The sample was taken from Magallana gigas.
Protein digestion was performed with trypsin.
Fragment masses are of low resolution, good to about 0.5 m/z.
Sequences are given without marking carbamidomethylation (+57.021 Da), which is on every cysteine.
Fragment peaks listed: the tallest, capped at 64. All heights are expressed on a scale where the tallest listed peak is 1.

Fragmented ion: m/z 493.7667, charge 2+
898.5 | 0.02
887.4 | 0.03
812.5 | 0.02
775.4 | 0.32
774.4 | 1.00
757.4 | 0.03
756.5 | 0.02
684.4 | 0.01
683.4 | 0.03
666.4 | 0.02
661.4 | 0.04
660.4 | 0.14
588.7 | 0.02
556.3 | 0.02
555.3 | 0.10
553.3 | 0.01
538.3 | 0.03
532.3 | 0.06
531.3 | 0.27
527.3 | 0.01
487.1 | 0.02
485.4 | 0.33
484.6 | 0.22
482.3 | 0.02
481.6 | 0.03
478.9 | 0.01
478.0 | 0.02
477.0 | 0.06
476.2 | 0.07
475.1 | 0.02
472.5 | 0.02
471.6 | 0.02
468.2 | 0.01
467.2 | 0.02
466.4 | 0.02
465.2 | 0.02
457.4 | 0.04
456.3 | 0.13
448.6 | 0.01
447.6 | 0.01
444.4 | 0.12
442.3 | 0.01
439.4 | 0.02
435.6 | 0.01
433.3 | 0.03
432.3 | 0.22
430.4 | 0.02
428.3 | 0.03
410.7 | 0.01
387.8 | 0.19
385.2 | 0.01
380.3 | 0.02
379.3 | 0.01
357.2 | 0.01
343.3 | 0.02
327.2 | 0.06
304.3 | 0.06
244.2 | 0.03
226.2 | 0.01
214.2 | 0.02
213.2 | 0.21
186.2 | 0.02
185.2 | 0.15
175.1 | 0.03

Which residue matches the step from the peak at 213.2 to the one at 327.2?
Delta = 114.0; match: asparagine (N) (residue mass 114.0).

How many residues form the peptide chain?
It has 8 residues.

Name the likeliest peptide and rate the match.
1) VLNEVQER - 99%

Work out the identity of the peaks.
175.1 = y1, 185.2 = a2, 213.2 = b2, 304.3 = y2, 327.2 = b3, 387.8 = y6++, 428.3 = a4, 432.3 = y3, 433.3 = y3 isotope, 444.4 = y7++, 456.3 = b4, 457.4 = b4 isotope, 484.6 = precursor-H2O++, 531.3 = y4, 532.3 = y4 isotope, 538.3 = b5-NH3, 555.3 = b5, 556.3 = b5 isotope, 660.4 = y5, 661.4 = y5 isotope, 683.4 = b6, 684.4 = b6 isotope, 757.4 = y6-NH3, 774.4 = y6, 775.4 = y6 isotope, 887.4 = y7

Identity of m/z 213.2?
m/z 213.2, ion b2, the first 2 residues (VL), charge 1+.

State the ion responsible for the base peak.
m/z 774.4, ion y6, the last 6 residues (NEVQER), charge 1+.

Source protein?
RNA helicase (CGI_10006413, K1PF96), residues 398 to 405 (other genes whose proteins hold it: 1).